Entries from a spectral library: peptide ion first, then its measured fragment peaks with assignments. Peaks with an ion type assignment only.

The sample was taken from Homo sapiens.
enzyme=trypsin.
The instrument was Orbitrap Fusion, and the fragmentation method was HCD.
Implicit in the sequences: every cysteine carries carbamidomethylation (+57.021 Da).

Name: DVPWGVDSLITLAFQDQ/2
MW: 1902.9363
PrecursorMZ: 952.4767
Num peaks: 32
101.071 19 immonium Q
120.081 52 immonium F
130.050 21 y1-NH3
147.077 47 y1
187.108 18 a2
191.118 14 internal AF-CO
219.113 11 internal AF
244.093 43 y2-H2O
245.077 20 y2-NH3
256.145 17 internal PW-CO
262.103 100 y2
276.135 49 internal FQ
284.139 24 internal PW
286.176 18 internal TLA
341.162 21 internal PWG
347.172 30 internal AFQ
372.151 47 y3-H2O
373.135 28 y3-NH3
390.162 65 y3
440.229 34 internal VPWG
462.199 25 internal AFQD
520.205 15 y4-NH3
537.230 62 y4
555.257 94 b5
608.268 31 y5
642.290 18 internal PWGVDS
654.325 20 b6
721.352 17 y6
822.399 26 y7
856.386 12 b8
1165.588 12 b11-H2O
1183.604 10 b11
Confidence: 99%